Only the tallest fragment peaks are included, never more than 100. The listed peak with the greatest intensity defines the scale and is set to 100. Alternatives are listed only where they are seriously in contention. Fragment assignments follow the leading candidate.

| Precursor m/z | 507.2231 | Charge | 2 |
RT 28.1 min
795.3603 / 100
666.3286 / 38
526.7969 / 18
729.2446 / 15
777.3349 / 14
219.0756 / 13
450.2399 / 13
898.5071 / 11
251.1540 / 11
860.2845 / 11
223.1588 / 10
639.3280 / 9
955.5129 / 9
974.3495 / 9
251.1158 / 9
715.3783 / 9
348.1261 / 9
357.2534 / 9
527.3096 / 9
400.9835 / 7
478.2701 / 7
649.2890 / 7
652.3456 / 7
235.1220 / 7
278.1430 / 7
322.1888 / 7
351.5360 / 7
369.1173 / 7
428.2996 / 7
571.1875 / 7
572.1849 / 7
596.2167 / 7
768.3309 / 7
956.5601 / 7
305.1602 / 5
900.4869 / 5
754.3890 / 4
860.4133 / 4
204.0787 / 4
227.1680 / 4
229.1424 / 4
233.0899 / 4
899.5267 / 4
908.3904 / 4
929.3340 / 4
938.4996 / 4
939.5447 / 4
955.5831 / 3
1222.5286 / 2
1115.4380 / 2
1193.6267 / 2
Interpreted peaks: y2 322.1888; y3 450.2399; y5 666.3286; y6 795.3603; b2 219.0756; b3 348.1261; y2-NH3 305.1602; y5-NH3 649.2890; y7-H2O 908.3904
Proposed peptides: {"SMESEQFR": "good"}
Modified residues: none
Chemical formula: C41H64N12O16S
Error: +3.2 ppm
Intensity explained: 40%
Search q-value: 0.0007
Order not shown by the fragments: S1-M2, S4-E5, F7-R8

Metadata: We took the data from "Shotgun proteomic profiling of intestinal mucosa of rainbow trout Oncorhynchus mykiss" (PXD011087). The specimen is from Oncorhynchus mykiss. Sample details: material: posterior intestinal mucosa; treatment: Yersinia ruckeri biotype 1 (CSF007-82) bath exposure; time: 3 days post exposure; extract: FASP tryptic digest. The proteins underwent trypsin digestion. The mass spectrometer was TripleTOF 5600.